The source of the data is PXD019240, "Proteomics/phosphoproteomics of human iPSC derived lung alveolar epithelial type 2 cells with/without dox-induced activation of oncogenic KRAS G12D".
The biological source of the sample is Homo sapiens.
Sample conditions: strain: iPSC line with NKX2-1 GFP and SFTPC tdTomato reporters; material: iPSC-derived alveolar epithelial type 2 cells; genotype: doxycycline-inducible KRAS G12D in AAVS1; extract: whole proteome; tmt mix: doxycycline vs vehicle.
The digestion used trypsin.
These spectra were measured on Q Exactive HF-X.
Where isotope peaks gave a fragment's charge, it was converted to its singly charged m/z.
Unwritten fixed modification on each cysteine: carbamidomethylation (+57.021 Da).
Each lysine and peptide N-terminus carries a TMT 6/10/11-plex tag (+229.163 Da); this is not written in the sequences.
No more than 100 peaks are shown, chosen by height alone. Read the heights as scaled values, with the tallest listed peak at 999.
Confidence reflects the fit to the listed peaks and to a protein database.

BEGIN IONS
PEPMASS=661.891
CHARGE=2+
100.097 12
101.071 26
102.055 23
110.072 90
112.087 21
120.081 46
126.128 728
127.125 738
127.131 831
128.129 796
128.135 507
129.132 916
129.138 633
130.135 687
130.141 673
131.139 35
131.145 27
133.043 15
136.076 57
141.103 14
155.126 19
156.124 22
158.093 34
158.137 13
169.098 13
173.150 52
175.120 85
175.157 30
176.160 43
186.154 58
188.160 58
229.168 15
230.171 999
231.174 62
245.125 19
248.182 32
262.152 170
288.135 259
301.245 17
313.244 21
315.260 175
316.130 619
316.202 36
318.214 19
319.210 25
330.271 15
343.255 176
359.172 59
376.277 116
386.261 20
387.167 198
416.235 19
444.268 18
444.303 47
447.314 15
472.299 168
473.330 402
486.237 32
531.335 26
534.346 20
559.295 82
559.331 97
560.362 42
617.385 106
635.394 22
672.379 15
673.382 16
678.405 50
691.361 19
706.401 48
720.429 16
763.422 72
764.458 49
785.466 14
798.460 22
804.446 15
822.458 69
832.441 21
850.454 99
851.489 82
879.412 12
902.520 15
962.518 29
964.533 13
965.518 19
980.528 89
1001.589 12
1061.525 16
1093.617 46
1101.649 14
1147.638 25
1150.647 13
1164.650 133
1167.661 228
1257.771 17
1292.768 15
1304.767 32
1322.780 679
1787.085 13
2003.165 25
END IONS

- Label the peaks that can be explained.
  376.277: y(1) +K, 473.330: y(2) +P, 560.362: y(3) +S, 617.385: y(4) +G, 764.458: y(5) +F, 851.489: y(6) +S, 980.528: y(7) +E, 343.255: b(1) +I, 472.299: b(2) +E, 559.331: b(3) +S, 706.401: b(4) +F, 763.422: b(5) +G, 850.454: b(6) +S, 962.518: y(7)-H2O, 832.441: b(6)-H2O, 315.260: a(1), 444.303: a(2), 531.335: a(3), 678.405: a(4), 822.458: a(6), 1322.780: precursor, 102.055: E immonium, 120.081: F immonium, 230.171: whole tag, 126.128: tag reporter, 127.125: tag reporter, 127.131: tag reporter, 128.129: tag reporter, 128.135: tag reporter, 129.132: tag reporter, 129.138: tag reporter, 130.135: tag reporter, 130.141: tag reporter, 131.139: tag reporter, 131.145: tag reporter, 231.174: whole tag isotope

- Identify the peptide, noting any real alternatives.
  IESFGSPK [very high, 99%]